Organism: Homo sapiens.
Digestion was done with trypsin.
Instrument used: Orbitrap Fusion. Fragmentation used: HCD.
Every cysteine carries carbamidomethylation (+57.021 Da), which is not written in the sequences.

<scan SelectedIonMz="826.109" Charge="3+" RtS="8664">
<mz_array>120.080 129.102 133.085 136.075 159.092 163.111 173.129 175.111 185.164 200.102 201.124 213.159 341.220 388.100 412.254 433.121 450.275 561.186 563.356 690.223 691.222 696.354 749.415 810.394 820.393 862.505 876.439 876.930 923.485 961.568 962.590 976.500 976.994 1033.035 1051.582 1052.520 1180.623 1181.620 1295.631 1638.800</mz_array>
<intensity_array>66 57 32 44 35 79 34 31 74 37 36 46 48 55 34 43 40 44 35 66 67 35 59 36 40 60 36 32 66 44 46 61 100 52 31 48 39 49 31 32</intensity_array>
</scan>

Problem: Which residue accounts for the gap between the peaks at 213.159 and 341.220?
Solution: Taking the difference yields 128.061, in agreement with glutamine (Q), residue mass 128.059.

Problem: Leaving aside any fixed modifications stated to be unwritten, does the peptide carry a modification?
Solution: No, none to report.

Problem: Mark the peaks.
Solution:
696.354,y5
810.394,y6 +N
923.485,y7 +L
1052.520,y8 +E
1180.623,y9 +K
1295.631,y10 +D
1638.800,y13 +DDL
876.439,y14++ +L
976.500,y16++ +SL
1033.035,y17++ +I
213.159,b2 +IV
341.220,b3 +Q
412.254,b4 +A
1051.582,b10-NH3
185.164,a2
136.075,Y immonium
976.994,y16++ isotope
1181.620,y9 isotope

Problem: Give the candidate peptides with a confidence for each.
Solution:
  IVQAISLLDDLDKELNNYIMR | 99%

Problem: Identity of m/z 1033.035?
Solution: The signal at m/z 1033.035 corresponds to y17++, namely the last 17 residues (ISLLDDLDKELNNYIMR), charge 2+.

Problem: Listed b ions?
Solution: b2, b3 and b4.

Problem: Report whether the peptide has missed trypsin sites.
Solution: Missed cleavage count: 1; located after K13.